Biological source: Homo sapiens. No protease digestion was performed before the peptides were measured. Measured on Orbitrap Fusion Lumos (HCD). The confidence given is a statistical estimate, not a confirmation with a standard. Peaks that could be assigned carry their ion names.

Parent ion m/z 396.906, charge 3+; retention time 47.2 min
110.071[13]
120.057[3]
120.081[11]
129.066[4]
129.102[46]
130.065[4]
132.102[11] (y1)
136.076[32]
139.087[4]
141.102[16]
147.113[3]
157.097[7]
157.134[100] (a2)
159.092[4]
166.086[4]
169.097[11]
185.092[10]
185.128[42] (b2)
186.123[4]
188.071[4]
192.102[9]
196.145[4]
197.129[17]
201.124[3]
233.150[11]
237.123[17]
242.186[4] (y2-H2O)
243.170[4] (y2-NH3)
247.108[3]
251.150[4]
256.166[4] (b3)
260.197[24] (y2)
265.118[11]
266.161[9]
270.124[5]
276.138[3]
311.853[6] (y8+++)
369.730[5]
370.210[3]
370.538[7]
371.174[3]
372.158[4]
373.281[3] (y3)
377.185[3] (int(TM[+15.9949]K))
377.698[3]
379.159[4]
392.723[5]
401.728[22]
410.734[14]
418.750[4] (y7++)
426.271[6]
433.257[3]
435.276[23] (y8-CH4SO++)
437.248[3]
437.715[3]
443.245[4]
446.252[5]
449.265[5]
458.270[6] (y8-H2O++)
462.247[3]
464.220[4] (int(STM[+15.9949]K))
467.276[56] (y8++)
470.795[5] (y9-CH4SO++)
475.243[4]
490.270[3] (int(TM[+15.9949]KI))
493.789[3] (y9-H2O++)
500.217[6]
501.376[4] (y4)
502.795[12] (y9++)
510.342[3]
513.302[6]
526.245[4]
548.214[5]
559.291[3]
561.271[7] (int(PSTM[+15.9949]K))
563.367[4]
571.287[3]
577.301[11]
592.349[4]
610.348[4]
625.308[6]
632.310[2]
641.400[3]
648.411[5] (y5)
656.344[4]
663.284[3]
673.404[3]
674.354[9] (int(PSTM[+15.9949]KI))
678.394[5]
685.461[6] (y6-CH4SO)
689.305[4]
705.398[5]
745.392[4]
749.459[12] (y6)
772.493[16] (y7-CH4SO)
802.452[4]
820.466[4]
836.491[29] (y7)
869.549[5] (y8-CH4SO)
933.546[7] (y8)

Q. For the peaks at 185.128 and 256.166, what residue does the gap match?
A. The spacing comes out at 71.038. That corresponds to alanine (A), residue mass 71.037.

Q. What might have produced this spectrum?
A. ALAPSTM[+15.9949]KIKI
Reliability: 99%
Runners-up: none close